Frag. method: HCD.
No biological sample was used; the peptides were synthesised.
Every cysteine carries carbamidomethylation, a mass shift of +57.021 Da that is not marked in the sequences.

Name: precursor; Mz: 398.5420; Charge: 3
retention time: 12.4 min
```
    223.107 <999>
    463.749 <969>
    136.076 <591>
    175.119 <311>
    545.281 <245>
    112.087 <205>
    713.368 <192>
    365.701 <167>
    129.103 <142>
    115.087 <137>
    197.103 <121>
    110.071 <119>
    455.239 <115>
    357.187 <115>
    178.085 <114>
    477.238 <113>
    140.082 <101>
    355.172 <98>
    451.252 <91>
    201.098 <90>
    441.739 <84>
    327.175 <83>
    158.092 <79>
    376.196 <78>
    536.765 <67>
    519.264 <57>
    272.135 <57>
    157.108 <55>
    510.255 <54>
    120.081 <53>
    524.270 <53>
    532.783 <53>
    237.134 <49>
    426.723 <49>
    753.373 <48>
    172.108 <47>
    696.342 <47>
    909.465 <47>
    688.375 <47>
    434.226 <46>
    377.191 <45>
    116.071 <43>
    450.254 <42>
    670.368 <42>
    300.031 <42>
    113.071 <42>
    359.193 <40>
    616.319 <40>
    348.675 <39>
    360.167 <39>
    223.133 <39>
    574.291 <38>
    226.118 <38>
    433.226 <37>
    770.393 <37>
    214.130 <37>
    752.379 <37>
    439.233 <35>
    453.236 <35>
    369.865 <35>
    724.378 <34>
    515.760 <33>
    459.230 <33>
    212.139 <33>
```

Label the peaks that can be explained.
175.119 is y1+; 376.196 is y3+; 477.238 is y4+; 365.701 is y6++; 359.193 is b6++; 453.236 is b8++; 510.255 is b9++; 157.108 is y1-H2O+; 158.092 is y1-NH3+; 272.135 is y2-NH3+; 459.230 is y4-H2O+; 616.319 is y5-NH3+; 713.368 is y6-NH3+; 357.187 is y6-NH3++; 463.749 is y8-NH3++; 545.281 is y9-NH3++; 223.107 is a2+; 214.130 is GR internal; 377.191 is YGR internal; 112.087 is R-NH3 immonium; 136.076 is Y immonium

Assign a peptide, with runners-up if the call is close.
SYGRPRTSNR
Confidence: high

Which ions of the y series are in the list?
y1, y3, y4 and y6.

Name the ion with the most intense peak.
The peak at m/z 223.107 is the ion a2+, which here means the first 2 residues (SY), charge 1+, minus CO.